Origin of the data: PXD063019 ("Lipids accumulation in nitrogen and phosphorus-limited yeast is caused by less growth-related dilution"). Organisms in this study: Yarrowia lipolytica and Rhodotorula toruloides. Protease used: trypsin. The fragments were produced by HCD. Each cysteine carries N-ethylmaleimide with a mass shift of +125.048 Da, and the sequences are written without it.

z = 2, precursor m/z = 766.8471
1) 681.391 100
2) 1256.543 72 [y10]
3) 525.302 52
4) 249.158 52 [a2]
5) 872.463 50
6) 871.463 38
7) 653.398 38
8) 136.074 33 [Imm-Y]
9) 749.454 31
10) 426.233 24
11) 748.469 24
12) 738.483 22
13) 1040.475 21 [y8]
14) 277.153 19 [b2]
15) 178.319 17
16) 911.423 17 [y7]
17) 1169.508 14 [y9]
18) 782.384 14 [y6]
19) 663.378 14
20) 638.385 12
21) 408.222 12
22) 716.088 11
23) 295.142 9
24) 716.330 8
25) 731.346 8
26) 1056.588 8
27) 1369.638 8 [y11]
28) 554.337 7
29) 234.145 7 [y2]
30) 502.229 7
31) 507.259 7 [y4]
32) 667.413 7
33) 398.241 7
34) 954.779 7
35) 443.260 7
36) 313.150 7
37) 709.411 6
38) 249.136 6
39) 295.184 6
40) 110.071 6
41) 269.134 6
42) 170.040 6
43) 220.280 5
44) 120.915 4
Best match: YLSEEEFQSWSK [confident, 99%]
Chemical formula: C70H97N15O24
Calculated monoisotopic mass: 1531.6831 Da
Precursor mass error: -2.2 ppm
Intensity explained: 31%
Bonds covered: 8 of 11
Measured neutral mass: 1531.680 Da
Order not shown by the fragments: F7-Q8, S9-W10, S11-K12